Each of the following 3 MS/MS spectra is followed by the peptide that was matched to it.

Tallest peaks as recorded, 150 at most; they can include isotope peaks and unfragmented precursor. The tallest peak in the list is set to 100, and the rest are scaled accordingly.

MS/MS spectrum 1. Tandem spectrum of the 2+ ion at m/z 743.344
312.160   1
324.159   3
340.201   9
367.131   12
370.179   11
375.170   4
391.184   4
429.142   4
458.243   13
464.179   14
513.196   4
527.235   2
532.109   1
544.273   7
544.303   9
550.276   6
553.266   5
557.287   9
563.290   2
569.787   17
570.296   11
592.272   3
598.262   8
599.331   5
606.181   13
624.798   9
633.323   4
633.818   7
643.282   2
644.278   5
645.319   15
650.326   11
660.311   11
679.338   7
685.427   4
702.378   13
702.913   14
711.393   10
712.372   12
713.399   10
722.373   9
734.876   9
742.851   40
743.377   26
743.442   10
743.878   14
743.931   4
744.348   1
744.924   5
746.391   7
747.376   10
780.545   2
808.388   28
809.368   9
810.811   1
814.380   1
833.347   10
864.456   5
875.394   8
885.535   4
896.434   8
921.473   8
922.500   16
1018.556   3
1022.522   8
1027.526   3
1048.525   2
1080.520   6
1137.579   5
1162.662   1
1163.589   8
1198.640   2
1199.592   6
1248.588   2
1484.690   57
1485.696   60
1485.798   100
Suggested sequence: GYQDTLYTHTMR
Reliability: fairly confident
Alternatives: none close
Modified residues: none
Chemical formula: C64H96N18O21S
Share of listed intensity explained: 20%
Stretches of unproven order: G1-D4, H9-R12
Annotation:
prec	1485.696
y6	808.388
y5	645.319
b4	464.179
b6-H2O	660.311
y10-NH3^2	624.798
y7	921.473
y8	1022.522
y4	544.273
y10-NH3	1248.588

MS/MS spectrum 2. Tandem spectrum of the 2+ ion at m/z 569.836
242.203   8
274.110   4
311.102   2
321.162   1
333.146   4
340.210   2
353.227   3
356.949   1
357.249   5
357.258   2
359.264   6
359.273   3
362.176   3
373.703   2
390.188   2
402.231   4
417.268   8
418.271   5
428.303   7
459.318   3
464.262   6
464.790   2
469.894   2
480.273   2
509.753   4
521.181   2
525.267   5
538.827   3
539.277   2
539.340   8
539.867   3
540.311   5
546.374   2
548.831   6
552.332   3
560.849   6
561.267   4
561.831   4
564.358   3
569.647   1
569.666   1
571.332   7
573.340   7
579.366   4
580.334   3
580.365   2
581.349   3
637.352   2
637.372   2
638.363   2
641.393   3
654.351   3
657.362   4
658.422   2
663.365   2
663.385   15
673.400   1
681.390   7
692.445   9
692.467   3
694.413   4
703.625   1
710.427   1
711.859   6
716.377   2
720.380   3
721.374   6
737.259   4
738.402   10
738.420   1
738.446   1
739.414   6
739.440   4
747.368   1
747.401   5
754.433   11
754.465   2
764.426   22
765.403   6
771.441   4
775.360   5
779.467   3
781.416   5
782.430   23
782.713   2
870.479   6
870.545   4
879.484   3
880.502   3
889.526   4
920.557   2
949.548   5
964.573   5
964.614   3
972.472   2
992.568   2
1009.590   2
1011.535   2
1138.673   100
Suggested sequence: RLFYTTPLK
Reliability: fairly confident
Alternatives: none close
Modified residues: none
Chemical formula: C55H87N13O13
Share of listed intensity explained: 40%
Stretches of unproven order: R1-F3
Annotation:
prec	1138.673
b6	782.430
b6-H2O	764.426
a6	754.433
b3	417.268
a2	242.203
b5	681.390
b6-NH3	765.403
y3	357.249
y8-H2O	964.573
b7	879.484
b4	580.334
b5-H2O	663.365
b8	992.568

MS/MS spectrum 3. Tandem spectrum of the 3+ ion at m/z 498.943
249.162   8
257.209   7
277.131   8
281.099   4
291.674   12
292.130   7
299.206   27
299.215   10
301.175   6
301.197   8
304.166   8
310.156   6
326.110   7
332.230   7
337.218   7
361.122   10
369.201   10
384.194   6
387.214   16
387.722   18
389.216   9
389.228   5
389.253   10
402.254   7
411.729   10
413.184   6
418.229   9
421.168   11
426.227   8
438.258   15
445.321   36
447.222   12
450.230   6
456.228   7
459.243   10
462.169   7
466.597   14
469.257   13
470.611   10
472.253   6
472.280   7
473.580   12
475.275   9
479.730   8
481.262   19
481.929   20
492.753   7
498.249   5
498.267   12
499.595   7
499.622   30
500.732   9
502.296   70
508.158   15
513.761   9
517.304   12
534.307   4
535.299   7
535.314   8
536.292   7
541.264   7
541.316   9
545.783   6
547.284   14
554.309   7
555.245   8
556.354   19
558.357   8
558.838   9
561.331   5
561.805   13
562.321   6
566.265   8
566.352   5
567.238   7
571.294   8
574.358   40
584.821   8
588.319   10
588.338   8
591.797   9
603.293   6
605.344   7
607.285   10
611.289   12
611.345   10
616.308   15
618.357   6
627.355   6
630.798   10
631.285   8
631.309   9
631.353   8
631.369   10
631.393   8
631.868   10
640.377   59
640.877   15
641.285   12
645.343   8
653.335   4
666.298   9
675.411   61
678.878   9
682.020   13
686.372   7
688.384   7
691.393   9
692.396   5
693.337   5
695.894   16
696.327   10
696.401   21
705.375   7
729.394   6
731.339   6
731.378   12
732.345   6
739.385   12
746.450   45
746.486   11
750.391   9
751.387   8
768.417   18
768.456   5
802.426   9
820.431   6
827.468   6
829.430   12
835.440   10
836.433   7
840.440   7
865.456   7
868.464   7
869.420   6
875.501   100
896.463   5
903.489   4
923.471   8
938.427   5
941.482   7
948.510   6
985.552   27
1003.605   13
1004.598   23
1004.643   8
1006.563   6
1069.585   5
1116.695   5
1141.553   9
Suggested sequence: SQYIKEATELGKK
Reliability: confident
Alternatives: none close
Modified residues: none
Chemical formula: C66H111N17O22
Share of listed intensity explained: 35%
Stretches of unproven order: S1-Q2, G11-K13
Annotation:
y8	875.501
y9^2	502.296
y6	675.411
y11^2	640.377
y7	746.450
y5	574.358
y4	445.321
y9-H2O	985.552
y12-NH3^2 13C	696.401
y5-H2O	556.354
y12-NH3^2	695.894
y8^2	438.258
y11^2 13C	640.877
y9	1003.605
b6-H2O	731.378
y11-H2O^2	631.369
y11-H2O^2 13C	631.868
y10^2	558.838
b7-H2O	802.426
y3	332.230
b7	820.431
y10	1116.695

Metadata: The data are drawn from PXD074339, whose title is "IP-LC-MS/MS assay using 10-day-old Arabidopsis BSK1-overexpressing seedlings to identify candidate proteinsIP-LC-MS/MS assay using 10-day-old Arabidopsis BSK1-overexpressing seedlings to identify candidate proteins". Source organism: Arabidopsis thaliana. The sample: material: seedlings; time: 10 days; extract: anti-GFP immunoprecipitation. Protein cleavage by trypsin. Instrument = timsTOF Pro; fragmentation = CID.